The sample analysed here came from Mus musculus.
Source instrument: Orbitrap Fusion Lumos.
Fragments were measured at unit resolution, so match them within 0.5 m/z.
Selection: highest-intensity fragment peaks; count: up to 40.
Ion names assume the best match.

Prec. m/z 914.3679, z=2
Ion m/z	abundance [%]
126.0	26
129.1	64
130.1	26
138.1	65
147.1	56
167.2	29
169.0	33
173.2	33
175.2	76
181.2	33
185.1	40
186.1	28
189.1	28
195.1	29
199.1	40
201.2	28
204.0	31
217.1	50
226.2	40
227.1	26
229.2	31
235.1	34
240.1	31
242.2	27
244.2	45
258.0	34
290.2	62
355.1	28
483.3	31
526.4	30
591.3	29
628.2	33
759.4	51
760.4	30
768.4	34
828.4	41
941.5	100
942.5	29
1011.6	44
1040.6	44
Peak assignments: 941.5 (y9-H3PO4), 175.2 (y1), 290.2 (y2), 759.4 (y7), 217.1 (b2), 1040.6 (y10-H3PO4), 828.4 (y8-H3PO4), 199.1 (b2-H2O), 760.4 (y7 M+1), 591.3 (y5), 942.5 (y9-H3PO4 M+1), 189.1 (a2)
Ranking:
* DTDTQEVLS[+79.9663]PAGEDDR (0.98)
Modifications: phosphorylation on S9; Elemental formula: C69H111N20O36P; Monoisotopic mass: 1826.7207 Da; Error: +0.3 ppm; Explained intensity: 37%; Bond coverage: 5 of 15; Protein: FH2 domain-containing protein 1 (Fhdc1, Q3ULZ2); Measured neutral mass: 1826.721 Da; Residues the ladder does not order: D1-T2, D3-S9, P10-A11, G12-D14